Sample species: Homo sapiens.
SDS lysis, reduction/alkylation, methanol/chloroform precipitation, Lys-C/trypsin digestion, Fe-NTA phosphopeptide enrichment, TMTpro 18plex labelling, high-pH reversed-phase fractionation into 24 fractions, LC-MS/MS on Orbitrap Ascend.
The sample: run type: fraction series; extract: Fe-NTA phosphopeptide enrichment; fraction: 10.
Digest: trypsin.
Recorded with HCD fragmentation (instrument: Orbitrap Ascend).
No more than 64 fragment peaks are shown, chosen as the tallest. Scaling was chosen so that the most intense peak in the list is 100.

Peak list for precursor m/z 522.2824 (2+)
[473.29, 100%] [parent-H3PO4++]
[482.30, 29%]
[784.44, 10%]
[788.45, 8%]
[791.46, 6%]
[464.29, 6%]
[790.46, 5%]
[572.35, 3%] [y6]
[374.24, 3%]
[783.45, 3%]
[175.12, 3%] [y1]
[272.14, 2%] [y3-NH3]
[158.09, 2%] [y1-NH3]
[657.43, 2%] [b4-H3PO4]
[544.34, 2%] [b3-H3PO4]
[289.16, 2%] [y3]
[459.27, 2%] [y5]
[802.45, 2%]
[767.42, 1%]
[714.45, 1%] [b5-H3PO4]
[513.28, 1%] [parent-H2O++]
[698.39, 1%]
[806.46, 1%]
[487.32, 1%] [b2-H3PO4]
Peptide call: [TMTpro]-S[Phospho]LGLGGR, very strong, 99%
Molecular formula: C35[13C]7H76N11[15N]2O15P
Calculated monoisotopic mass: 1042.5497 Da
Matched intensity: 62%
From protein: Microtubule-associated protein 2 (MAP2, P11137)
Residues: 686-692
Order not shown by the fragments: G3-L4